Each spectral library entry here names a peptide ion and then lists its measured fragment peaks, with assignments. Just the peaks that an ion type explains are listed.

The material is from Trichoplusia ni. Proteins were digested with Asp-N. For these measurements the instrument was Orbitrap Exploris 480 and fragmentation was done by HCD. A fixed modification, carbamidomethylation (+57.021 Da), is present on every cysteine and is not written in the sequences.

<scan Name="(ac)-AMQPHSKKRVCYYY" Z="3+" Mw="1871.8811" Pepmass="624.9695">
<MZ>136.08 182.08 235.12 245.10 260.11 345.15 702.36 750.87 764.88 846.42 880.43 1266.64</MZ>
<h>100 44 31 19 15 9 19 61 22 15 13 18</h>
<ann>"immonium Y" "y1" "int. PH" "b2" "int. MQ" "y2" "y10^2" "y11^2" "b12^2" "b13^2" "y13^2" "y9"</ann>
</scan>
ID confidence: near certain, 99%